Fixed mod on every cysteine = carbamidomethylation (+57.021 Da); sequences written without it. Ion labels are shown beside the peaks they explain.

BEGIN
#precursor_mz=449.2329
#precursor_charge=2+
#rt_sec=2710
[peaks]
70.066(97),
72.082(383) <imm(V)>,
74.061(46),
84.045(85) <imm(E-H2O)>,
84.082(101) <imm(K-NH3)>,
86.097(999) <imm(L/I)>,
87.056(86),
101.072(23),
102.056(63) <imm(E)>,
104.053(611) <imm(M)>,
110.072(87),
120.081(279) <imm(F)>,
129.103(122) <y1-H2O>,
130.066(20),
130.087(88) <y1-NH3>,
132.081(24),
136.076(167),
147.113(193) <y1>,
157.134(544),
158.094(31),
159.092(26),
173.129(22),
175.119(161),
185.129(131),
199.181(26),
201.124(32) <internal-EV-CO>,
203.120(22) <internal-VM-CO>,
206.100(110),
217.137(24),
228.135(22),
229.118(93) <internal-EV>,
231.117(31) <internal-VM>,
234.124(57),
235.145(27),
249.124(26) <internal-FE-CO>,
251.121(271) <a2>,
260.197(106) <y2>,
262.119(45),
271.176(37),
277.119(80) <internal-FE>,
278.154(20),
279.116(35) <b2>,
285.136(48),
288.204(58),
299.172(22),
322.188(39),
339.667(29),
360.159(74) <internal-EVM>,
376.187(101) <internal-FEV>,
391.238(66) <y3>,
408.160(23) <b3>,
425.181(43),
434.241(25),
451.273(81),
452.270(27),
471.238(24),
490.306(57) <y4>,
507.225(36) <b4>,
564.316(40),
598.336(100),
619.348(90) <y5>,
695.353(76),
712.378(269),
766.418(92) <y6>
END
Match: MFEVMIK
Confidence: almost certain, 99%
Modifications: none | Molecular formula: C41H68N8O10S2 | Theoretical neutral mass: 896.4500 Da | Error: +1.4 ppm | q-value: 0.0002 | Precursor neutral mass: 896.451 Da

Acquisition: The proteins were cleaved with trypsin. Precursors were fragmented using HCD.